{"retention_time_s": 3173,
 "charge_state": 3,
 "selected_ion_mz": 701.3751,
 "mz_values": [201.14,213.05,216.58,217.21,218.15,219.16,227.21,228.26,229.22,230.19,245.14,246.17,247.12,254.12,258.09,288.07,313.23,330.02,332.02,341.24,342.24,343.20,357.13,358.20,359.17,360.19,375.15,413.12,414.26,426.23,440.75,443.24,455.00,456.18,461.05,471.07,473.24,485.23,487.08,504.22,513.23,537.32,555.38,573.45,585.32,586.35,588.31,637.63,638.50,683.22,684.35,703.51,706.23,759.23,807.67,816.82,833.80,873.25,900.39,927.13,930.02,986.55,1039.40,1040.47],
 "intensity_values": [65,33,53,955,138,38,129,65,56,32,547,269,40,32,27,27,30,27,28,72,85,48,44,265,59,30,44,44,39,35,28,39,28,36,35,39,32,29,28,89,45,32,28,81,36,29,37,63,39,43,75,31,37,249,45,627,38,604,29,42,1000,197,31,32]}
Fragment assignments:
217.21	a(2)+
816.82	y(14)++
873.25	y(15)++
245.14	b(2)+
358.20	b(3)+
759.23	y(13)++
227.21	b(2)-H2O+
504.22	y(4)+
573.45	y(10)++
359.17	b(3)+ 13C
375.15	y(3)+
706.23	y(6)+
Proposed sequence: MLLIDLEEGRIISDEEVK 99%
Modifications: none | Formula: C91H156N22O32S | Monoisotopic mass: 2101.0977 Da | Error: +2.8 ppm | Cleavages seen: 8 of 17 | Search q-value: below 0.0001 | Protein match: Glutamate synthase [NADPH] large chain (gltA, P39812) | Location: 409-426 | Measured neutral mass: 2101.103 Da

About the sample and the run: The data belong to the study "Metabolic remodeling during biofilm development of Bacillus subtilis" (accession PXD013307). The biological material was derived from Bacillus subtilis subsp. subtilis NCIB 3610 = ATCC 6051 = DSM 10. The sample: strain: NCIB 3610; material: pellicle biofilm cells; time: 28 h. Proteolysis: trypsin. Fragmentation was done with HCD. Fragment m/z values are accurate only to about 0.5.